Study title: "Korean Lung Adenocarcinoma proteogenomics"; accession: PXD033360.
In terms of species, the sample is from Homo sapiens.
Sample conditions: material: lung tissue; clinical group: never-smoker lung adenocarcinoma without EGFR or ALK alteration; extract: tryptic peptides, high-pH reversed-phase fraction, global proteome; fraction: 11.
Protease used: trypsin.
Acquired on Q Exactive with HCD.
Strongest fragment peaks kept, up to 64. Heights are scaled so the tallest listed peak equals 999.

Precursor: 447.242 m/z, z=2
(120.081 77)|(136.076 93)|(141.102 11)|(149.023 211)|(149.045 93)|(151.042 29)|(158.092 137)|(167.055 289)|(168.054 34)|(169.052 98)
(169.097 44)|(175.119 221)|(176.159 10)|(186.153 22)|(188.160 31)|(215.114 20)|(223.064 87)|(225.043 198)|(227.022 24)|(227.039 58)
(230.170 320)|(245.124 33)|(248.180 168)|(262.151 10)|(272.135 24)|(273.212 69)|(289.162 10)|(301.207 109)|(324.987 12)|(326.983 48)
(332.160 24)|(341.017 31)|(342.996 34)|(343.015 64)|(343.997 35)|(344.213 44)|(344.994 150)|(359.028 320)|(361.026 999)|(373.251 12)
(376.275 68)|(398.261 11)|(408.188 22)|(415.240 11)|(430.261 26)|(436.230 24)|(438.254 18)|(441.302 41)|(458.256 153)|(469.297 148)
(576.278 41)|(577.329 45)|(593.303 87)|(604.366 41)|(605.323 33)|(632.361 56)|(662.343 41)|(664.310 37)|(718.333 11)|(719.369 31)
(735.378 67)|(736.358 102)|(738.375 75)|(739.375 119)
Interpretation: (+229.16)-GGNFGGR - 0.90
Formula: C35[13C]4H61N12[15N]O11
Monoisotopic mass: 892.4718 Da
Explained intensity: 21%
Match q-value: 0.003
Precursor neutral mass: 892.469 Da
Order not shown by the fragments: G1-G2
Peaks accounted for:
(120.081 77) (immonium F)|(136.076 93) (?)|(141.102 11) (?)|(149.023 211) (?)|(149.045 93) (?)|(151.042 29) (?)|(158.092 137) (y1-NH3)|(167.055 289) (?)|(168.054 34) (?)|(169.052 98) (?)
(169.097 44) (?)|(175.119 221) (y1)|(176.159 10) (?)|(186.153 22) (?)|(188.160 31) (?)|(215.114 20) (y2-NH3)|(223.064 87) (?)|(225.043 198) (?)|(227.022 24) (?)|(227.039 58) (?)
(230.170 320) (cleaved tag)|(245.124 33) (?)|(248.180 168) (?)|(262.151 10) (?)|(272.135 24) (y3-NH3)|(273.212 69) (?)|(289.162 10) (y3)|(301.207 109) (?)|(324.987 12) (?)|(326.983 48) (?)
(332.160 24) (?)|(341.017 31) (?)|(342.996 34) (?)|(343.015 64) (?)|(343.997 35) (?)|(344.213 44) (b2)|(344.994 150) (?)|(359.028 320) (?)|(361.026 999) (?)|(373.251 12) (?)
(376.275 68) (?)|(398.261 11) (?)|(408.188 22) (?)|(415.240 11) (?)|(430.261 26) (a3)|(436.230 24) (y4)|(438.254 18) (?)|(441.302 41) (?)|(458.256 153) (b3)|(469.297 148) (?)
(576.278 41) (?)|(577.329 45) (a4)|(593.303 87) (?)|(604.366 41) (?)|(605.323 33) (b4)|(632.361 56) (?)|(662.343 41) (b5)|(664.310 37) (?)|(718.333 11) (?)|(719.369 31) (b6)
(735.378 67) (?)|(736.358 102) (?)|(738.375 75) (?)|(739.375 119) (?)